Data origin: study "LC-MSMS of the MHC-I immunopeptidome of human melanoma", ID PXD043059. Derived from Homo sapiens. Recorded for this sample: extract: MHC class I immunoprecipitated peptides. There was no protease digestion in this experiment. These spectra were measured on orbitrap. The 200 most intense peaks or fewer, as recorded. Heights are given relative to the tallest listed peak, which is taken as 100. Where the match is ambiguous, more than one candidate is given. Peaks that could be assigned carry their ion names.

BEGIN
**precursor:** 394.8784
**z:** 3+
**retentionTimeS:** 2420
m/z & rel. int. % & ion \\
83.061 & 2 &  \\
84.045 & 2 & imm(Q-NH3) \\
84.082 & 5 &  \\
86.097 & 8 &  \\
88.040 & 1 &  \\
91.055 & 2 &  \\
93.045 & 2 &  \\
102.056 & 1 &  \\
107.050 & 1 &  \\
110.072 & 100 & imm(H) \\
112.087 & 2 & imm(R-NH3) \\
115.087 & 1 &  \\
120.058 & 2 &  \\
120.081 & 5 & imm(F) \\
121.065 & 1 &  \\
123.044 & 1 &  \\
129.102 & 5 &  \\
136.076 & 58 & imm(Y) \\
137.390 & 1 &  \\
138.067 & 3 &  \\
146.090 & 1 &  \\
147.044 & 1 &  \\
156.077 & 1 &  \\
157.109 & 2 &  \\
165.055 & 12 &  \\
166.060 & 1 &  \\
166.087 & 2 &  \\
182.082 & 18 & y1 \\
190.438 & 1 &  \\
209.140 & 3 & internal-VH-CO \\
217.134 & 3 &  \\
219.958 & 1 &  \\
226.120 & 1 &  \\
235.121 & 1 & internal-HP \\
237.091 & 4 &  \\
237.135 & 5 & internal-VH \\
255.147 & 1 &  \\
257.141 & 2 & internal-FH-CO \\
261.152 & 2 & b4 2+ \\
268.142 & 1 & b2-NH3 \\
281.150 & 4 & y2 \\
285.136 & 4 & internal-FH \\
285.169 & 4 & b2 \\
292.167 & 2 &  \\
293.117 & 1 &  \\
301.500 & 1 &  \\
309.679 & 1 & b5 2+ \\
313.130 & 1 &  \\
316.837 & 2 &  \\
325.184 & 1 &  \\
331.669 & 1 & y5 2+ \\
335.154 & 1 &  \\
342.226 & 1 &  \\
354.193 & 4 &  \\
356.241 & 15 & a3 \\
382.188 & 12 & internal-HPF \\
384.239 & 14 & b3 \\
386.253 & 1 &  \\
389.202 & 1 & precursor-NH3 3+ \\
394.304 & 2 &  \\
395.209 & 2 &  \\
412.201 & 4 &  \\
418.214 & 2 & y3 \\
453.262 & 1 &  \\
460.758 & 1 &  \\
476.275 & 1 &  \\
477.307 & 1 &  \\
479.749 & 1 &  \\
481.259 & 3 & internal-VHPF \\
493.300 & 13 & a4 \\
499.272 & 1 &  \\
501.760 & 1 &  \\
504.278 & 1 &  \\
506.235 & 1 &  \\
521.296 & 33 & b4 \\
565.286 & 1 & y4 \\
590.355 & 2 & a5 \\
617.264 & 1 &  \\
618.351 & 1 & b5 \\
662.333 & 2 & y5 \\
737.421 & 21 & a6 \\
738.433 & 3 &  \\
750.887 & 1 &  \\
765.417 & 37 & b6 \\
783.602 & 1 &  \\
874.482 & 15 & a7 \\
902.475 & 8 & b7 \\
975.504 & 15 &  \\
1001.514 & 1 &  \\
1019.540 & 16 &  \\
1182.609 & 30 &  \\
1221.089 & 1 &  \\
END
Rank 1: RQVHPFHVY
How sure: high
Modified residues: none; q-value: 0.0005; From protein: BAG family molecular chaperone regulator 3 (BAG3, O95817); Location: 106-114; Species: Homo sapiens; Precursor neutral mass: 1181.613 Da; Residues whose order the peaks leave open: R1-Q2